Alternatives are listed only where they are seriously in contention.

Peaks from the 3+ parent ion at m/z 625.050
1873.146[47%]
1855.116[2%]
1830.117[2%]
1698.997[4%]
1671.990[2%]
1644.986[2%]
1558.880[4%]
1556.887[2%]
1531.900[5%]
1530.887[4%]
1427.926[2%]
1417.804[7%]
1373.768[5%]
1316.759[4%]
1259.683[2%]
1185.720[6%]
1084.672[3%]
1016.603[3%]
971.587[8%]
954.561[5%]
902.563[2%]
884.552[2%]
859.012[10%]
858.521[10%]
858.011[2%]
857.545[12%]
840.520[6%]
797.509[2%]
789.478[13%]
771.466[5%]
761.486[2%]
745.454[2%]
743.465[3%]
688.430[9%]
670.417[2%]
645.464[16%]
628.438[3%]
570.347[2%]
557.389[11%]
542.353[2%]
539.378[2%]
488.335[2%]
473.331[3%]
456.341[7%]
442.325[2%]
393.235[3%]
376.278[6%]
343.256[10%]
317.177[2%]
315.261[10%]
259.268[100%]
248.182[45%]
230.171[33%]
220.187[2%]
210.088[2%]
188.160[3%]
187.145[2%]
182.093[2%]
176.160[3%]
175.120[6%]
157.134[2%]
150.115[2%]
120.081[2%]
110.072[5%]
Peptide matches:
  [TMT6plex]-ILTMTINPDK[TMT6plex]IR 99%
PTMs: a TMT 6/10/11-plex tag on the N-terminus and a TMT 6/10/11-plex tag on K10; Theoretical neutral mass: 1872.1272 Da; Explained intensity: 51%; Bond coverage: 9 of 11; From protein: Polyribonucleotide nucleotidyltransferase (pnp, P50849); Organism: Bacillus subtilis; Measured neutral mass: 1872.128 Da; Stretches of unproven order: P8-D9, K10-I11
Fragment matches:
m/z 175.120: y1+
m/z 230.171: tag ion
m/z 315.261: a1+
m/z 343.256: b1+
m/z 456.341: b2+
m/z 539.378: b3-H2O+
m/z 557.389: b3+
m/z 570.347: int PDK[TMT6plex]
m/z 628.438: y3-NH3+
m/z 645.464: y3+
m/z 670.417: b4-H2O+
m/z 688.430: b4+
m/z 743.465: y4-NH3+
m/z 761.486: a5+
m/z 771.466: b5-H2O+
m/z 789.478: b5+
m/z 840.520: y5-NH3+
m/z 857.545: y5+
m/z 884.552: b6-H2O+
m/z 902.563: b6+
m/z 954.561: y6-NH3+
m/z 971.587: y6+
m/z 1016.603: b7+
m/z 1084.672: y7+
m/z 1185.720: y8+
m/z 1316.759: y9+
m/z 1417.804: y10+
m/z 1530.887: y11+
m/z 1531.900: y11+ isotope
m/z 1873.146: p+

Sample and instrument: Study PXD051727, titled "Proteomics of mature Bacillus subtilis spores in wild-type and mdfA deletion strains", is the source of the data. Biological source: Bacillus subtilis PY79. Sample conditions: strain: PY79; material: mature spores; extract: high pH reversed-phase peptide fraction; fraction: 8. Proteins were proteolysed with trypsin. Source instrument: Orbitrap Fusion.